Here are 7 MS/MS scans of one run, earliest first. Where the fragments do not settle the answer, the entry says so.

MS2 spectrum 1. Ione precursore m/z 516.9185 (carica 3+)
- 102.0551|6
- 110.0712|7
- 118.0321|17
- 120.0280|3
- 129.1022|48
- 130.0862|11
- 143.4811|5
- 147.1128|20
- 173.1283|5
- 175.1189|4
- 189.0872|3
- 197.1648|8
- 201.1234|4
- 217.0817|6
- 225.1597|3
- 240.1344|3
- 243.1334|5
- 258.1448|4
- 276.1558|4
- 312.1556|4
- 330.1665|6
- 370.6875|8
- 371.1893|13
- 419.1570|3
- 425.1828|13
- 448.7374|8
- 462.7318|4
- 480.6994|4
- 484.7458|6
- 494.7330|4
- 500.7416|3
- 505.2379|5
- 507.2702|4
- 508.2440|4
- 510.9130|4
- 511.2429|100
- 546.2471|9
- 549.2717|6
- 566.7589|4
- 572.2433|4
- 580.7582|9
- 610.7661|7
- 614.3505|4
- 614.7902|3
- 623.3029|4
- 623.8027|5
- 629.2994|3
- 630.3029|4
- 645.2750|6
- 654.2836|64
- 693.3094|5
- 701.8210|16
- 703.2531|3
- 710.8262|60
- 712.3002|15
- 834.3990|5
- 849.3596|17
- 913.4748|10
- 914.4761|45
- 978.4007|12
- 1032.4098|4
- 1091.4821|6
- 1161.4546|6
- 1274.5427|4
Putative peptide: KLSELEHM(diox)C(cam)LEK (high, 90%)
Elemental formula: C64H109N17O23S2
Bonds covered: 11 of 11
Annotation: 102.0551: imm E, 110.0712: imm H, 129.1022: y1-H2O, 130.0862: y1-NH3, 147.1128: y1, 173.1283: internal LS-CO, 189.0872: internal SE-CO, 201.1234: internal LS, 217.0817: internal SE, 225.1597: b2-NH3, 243.1334: internal EL, 258.1448: y2-H2O, 276.1558: y2, 312.1556: internal LSE-H2O, 330.1665: internal LSE, 425.1828: y6^2+, 480.6994: y7-H2O^2+, 500.7416: b8^2+, 510.9130: parent-H2O^3+, 511.2429: parent-NH3^3+, 546.2471: y8^2+, 549.2717: y4, 572.2433: b9-NH3^2+, 580.7582: b9^2+, 610.7661: y9^2+, 645.2750: y10-H2O^2+, 654.2836: y10^2+, 693.3094: b11-NH3^2+, 701.8210: b11^2+, 710.8262: y11^2+, 712.3002: y5, 849.3596: y6, 978.4007: y7, 1091.4821: y8

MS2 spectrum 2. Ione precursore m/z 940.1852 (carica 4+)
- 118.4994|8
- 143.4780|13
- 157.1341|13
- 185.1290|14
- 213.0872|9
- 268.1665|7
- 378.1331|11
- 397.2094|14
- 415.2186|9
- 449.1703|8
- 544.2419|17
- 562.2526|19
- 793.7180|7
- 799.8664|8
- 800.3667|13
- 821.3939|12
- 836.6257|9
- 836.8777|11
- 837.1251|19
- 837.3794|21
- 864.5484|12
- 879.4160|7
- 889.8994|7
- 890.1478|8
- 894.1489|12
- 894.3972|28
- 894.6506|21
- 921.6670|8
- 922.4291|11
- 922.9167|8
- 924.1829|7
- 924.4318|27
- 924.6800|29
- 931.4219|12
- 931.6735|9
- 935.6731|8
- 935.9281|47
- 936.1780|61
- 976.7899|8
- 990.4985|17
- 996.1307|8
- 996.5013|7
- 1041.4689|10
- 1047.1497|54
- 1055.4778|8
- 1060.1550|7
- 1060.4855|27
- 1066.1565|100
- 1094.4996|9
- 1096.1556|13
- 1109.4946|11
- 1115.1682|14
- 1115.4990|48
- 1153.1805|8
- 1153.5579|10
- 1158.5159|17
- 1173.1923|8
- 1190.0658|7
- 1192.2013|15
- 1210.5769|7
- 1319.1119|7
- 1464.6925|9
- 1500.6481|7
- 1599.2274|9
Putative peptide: ALTEM(ox)PD(cam)YQAADERPNNQPTTSTYGTANTENRK (very low, 15%) or ALTEM(ox)PDYQAAD(cam)ERPNNQPTTSTYGTANTENRK (very low, 15%)
Same sequence; the site is what is uncertain.
Annotation (top candidate): 157.1341: a2, 185.1290: b2, 268.1665: b3-H2O, 378.1331: internal TEM(ox), 397.2094: b4-H2O, 415.2186: b4, 544.2419: b5-H2O, 562.2526: b5, 793.7180: y21^3+, 879.4160: y24^3+, 894.1489: y31^4+, 894.3972: y31^4+ M+1, 894.6506: y31^4+ M+2, 924.1829: parent-CH4SO^4+, 924.4318: parent-CH4SO^4+ M+1, 924.6800: parent-CH4SO^4+ M+2, 935.6731: parent-H2O^4+, 935.9281: parent-NH3^4+, 936.1780: parent-NH3^4+ M+1, 990.4985: y9, 1066.1565: y28^3+, 1115.1682: y29^3+, 1115.4990: y29^3+ M+1, 1153.5579: y10, 1158.5159: b20^2+, 1190.0658: y21^2+

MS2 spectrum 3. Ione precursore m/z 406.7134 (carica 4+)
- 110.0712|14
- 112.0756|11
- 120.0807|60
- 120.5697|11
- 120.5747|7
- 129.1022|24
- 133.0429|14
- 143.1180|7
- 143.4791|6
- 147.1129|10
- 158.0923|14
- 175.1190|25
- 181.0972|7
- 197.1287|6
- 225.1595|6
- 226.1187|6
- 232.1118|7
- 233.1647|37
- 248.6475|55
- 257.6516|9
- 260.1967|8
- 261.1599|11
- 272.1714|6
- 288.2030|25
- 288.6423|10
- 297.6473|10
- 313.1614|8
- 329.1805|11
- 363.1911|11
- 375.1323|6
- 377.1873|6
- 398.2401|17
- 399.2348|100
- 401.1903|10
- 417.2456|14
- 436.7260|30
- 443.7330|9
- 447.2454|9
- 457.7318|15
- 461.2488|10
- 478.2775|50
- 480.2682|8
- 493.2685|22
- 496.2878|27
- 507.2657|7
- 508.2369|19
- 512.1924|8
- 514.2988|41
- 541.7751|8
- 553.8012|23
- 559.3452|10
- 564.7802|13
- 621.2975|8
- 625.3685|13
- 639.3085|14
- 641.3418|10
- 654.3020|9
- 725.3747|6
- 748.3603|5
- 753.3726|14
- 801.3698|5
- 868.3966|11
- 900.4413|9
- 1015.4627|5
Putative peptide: LFDKIHC(cam)VN(-nh3)PEIR (high, 90%)
Elemental formula: C73H114N20O20S
Bonds covered: 7 of 12
Annotation: 110.0712: imm H, 120.0807: imm F, 133.0429: imm C(cam), 158.0923: y1-NH3, 175.1190: y1, 233.1647: a2, 248.6475: y4-H2O^2+, 257.6516: y4^2+, 261.1599: b2, 288.2030: y2, 297.6473: y5-NH3^2+, 399.2348: y3-H2O, 417.2456: y3, 457.7318: b7^2+, 496.2878: y4-H2O, 507.2657: b8^2+, 514.2988: y4

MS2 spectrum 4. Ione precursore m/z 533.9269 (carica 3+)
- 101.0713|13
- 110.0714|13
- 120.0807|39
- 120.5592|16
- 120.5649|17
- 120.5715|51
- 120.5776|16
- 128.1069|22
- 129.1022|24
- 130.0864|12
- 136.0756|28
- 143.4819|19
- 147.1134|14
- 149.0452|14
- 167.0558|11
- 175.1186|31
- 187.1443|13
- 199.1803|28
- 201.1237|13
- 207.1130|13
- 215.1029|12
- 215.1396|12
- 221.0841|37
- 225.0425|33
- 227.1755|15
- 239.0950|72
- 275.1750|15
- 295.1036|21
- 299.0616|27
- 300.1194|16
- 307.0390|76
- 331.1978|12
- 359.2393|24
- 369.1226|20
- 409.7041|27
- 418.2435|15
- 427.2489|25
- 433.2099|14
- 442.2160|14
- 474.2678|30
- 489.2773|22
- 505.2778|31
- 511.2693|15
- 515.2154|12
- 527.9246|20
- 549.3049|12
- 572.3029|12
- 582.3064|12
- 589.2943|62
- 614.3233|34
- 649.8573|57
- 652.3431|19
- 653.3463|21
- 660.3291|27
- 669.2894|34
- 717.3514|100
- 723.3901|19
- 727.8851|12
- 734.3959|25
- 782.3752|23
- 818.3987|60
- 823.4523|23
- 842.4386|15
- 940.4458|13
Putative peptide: C(triox)KLFEITGADDAIR (moderate, 80%)
Annotation: 120.0807: imm F, 175.1186: y1, 359.2393: y3, 409.7041: y8^2+, 433.2099: b7-H2O^2+, 442.2160: b7^2+, 474.2678: y4, 527.9246: parent-H2O^3+, 589.2943: y5, 660.3291: y6, 669.2894: b5, 717.3514: y7, 782.3752: b6, 818.3987: y8, 940.4458: b8

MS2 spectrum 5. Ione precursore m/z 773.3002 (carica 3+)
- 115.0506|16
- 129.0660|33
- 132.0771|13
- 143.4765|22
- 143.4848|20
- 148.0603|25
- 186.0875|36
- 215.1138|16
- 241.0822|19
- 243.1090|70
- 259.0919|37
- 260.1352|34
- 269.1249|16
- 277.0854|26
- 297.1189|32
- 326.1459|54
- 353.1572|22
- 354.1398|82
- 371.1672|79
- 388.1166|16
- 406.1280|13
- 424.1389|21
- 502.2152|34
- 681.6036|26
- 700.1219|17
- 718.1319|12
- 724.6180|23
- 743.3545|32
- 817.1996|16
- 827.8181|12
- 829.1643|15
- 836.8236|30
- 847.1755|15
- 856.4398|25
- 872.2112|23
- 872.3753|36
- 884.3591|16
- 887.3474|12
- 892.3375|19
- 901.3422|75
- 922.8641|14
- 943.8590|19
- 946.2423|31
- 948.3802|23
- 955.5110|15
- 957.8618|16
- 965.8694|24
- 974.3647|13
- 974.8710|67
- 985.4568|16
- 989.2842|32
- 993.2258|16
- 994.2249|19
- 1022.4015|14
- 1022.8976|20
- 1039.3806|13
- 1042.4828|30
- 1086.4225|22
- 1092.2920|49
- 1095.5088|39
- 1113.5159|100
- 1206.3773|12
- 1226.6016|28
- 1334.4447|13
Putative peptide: GAGGQPTTSDLGAIVEEEEM(ox)EE and an iron(III) ion in place of three protons (+52.911 Da), position not fixed by the fragments (high, 90%)
Annotation: 115.0506: internal GG, 129.0660: b2, 148.0603: y1, 186.0875: b3, 215.1138: a4, 243.1090: b4, 259.0919: y2-H2O, 277.0854: internal EM(ox), 353.1572: b5-H2O, 354.1398: b5-NH3, 371.1672: b5, 406.1280: y3-H2O, 424.1389: y3, 502.2152: internal PTTSD, 872.3753: b10, 985.4568: b11, 993.2258: y7, 994.2249: y7 M+1, 1042.4828: b12, 1092.2920: y8, 1095.5088: b13-H2O, 1113.5159: b13, 1226.6016: b14

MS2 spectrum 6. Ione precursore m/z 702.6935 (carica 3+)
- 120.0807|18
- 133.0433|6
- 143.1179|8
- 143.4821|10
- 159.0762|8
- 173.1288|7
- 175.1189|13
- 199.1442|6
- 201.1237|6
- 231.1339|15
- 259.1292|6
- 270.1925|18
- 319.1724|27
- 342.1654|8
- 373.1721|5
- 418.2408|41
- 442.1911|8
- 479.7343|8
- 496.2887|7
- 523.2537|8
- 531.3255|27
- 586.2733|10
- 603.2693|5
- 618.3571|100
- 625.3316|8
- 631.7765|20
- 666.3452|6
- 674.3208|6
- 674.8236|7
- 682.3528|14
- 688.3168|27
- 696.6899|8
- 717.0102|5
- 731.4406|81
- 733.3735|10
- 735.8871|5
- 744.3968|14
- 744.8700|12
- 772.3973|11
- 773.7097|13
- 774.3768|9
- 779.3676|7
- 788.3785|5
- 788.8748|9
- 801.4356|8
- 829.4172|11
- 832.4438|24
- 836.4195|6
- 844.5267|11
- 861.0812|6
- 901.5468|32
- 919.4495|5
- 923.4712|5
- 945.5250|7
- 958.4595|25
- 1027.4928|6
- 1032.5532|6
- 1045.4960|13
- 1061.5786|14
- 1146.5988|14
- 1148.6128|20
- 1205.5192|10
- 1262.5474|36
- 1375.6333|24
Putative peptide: RIPEE(cam)FESC(cam)GLLSIVGSR (low, 45%) or RIPEEFE(cam)SC(cam)GLLSIVGSR (very low, 25%)
Same sequence; the site is what is uncertain.
Annotation (top candidate): 120.0807: imm F, 133.0433: imm C(cam), 173.1288: internal LS-CO, 175.1189: y1, 201.1237: internal LS, 270.1925: b2, 319.1724: y3, 418.2408: y4, 479.7343: b7^2+, 496.2887: b4, 523.2537: b8^2+, 531.3255: y5, 603.2693: b9^2+, 618.3571: y6, 631.7765: b10^2+, 682.3528: b5, 688.3168: b11^2+, 696.6899: parent-H2O^3+, 731.4406: y7, 779.3676: b13-H2O^2+, 788.3785: b13^2+, 788.8748: b13^2+ M+1, 829.4172: b6, 844.5267: y8, 901.5468: y9, 958.4595: b7, 1027.4928: b8-H2O, 1045.4960: b8, 1061.5786: y10, 1148.6128: y11, 1205.5192: b9, 1262.5474: b10, 1375.6333: b11

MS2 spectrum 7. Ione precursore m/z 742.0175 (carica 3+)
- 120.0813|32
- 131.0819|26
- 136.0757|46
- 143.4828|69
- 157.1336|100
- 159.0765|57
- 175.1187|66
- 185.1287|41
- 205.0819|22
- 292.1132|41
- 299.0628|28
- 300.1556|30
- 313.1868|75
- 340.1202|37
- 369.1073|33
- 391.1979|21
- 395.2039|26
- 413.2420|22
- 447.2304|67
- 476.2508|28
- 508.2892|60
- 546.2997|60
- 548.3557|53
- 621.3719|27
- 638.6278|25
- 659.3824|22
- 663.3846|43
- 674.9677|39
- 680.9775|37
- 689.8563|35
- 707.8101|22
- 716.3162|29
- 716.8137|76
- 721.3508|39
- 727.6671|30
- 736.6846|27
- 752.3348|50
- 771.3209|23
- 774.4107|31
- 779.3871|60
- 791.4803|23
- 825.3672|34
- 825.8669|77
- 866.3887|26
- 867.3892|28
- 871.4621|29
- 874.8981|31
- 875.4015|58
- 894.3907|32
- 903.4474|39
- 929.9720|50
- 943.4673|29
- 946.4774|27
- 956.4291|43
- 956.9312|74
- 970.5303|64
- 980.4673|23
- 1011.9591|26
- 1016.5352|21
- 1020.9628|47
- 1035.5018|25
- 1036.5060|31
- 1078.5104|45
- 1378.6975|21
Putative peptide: AIQYVFAPDVM(ox)EKDFLLR, carrying an iron(III) ion in place of three protons (+52.911 Da) at an undetermined site (high, 90%)
Annotation: 120.0813: imm F, 136.0757: imm Y, 157.1336: a2, 175.1187: y1, 185.1287: b2, 313.1868: b3, 391.1979: internal QYV, 476.2508: b4, 548.3557: y4, 663.3846: y5, 716.3162: y11^2+, 791.4803: y6, 825.3672: y13^2+, 866.3887: y14-NH3^2+, 874.8981: y14^2+, 875.4015: y14^2+ M+1, 956.4291: y15^2+, 956.9312: y15^2+ M+1

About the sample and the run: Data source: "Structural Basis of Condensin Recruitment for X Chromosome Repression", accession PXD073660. Source organism: Caenorhabditis elegans. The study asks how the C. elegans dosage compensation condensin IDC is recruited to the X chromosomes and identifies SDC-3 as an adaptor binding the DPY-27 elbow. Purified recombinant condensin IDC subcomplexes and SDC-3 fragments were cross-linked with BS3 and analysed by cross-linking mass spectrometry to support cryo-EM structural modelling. Recombinant proteins cross-linked with 0.5 mM BS3, cross-linked bands excised from SDS-PAGE, in-gel trypsin digest; Vanquish Neo with 50 cm µPAC Neo column, 60 min gradient; Orbitrap Ascend DDA, stepped HCD. Experimental condition: treatment: BS3 cross-linking; dose: 0.5 mM BS3; extract: in-gel trypsin digest of cross-linked bands. Digest: trypsin. Note that the instrument was Orbitrap Ascend.